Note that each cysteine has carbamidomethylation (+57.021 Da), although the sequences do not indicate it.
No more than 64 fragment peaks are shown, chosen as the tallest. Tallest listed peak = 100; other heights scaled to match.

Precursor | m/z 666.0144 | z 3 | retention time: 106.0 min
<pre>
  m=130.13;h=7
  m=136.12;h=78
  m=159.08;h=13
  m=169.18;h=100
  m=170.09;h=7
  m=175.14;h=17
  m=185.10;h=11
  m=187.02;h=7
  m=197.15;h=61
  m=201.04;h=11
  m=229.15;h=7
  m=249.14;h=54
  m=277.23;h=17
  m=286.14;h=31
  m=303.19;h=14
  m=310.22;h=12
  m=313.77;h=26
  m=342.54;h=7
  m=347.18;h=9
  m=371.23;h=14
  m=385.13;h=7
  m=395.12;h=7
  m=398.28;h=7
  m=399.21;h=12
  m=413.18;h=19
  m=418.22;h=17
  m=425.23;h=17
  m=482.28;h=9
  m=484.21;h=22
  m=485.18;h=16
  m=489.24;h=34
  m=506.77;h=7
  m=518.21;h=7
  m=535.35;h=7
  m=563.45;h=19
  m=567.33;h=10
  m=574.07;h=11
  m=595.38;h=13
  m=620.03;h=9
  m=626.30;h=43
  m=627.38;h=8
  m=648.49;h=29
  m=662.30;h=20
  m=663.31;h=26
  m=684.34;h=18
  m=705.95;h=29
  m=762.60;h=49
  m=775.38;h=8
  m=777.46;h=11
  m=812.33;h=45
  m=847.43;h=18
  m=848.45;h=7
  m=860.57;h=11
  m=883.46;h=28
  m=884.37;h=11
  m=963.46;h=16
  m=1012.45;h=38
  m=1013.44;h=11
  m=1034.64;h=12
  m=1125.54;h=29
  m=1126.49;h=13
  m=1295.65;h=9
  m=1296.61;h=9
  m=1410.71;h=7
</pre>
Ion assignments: 175.14 = y1 +R, 347.18 = y3 +GD, 418.22 = y4 +A, 489.24 = y5 +A, 626.30 = y6 +H, 313.77 = y6++, 812.33 = y7 +W, 883.46 = y8 +A, 1012.45 = y9 +E, 506.77 = y9++, 1125.54 = y10 +L, 563.45 = y10++, 620.03 = y11++ +L, 1295.65 = y12 +G, 648.49 = y12++, 1410.71 = y13 +D, 705.95 = y13++, 762.60 = y14++ +I, 860.57 = y16++ +PV, 574.07 = y16+++, 277.23 = b2 +LY, 249.14 = a2, 136.12 = imm Y, 159.08 = imm W, 627.38 = y6 iso1, 884.37 = y8 iso1, 1013.44 = y9 iso1, 1126.49 = y10 iso1, 1296.61 = y12 iso1
Suggested sequence: LYPVIDGLLEAWHAAGDR (confidence 0.99)
Formula: C92H138N24O26
Share of listed intensity explained: 54%
Cleavages seen: 14 of 17
Measured neutral mass: 1995.021 Da
Order taken from the database: L1-Y2, P3-V4, G16-D17

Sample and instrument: Biological source: Mycolicibacterium smegmatis. Conditions of this sample: material: whole cells; medium: Middlebrook 7H9; time: mid-exponential phase (OD600 0.8); genotype: nagA deletion mutant. Proteins were digested with trypsin. Note that the instrument was Orbitrap Fusion. Fragment masses are of low resolution, good to about 0.5 m/z.